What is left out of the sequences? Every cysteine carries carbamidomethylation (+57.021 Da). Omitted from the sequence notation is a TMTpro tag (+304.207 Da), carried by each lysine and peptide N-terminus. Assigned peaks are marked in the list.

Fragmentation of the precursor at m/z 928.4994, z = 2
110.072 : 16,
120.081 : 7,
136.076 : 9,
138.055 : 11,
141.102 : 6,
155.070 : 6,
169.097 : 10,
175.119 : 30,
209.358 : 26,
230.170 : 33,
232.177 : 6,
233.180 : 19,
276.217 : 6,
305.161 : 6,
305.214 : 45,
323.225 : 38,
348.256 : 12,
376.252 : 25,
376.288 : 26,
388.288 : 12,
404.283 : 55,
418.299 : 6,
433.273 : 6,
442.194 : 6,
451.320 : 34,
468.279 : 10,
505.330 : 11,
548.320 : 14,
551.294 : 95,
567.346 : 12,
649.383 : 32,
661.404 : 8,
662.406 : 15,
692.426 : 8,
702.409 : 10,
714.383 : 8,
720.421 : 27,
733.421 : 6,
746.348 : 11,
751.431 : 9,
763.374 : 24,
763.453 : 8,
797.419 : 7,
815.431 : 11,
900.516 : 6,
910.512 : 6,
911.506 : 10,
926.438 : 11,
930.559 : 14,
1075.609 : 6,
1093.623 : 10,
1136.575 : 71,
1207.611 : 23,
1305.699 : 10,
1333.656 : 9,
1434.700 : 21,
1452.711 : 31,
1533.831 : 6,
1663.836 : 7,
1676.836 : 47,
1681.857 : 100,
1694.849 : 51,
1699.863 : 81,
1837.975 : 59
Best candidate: unidentified

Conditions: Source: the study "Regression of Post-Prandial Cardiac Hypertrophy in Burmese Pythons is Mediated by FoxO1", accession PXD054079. Sample: Python bivittatus. Sample details: material: heart ventricle tissue; mixed: pooled feeding timepoints (TMT multiplex). The peptides result from digestion with trypsin. The measurements were made on Q Exactive HF-X. These are deconvoluted peaks, so an ion of higher charge, the precursor included, can appear at its 1+ m/z.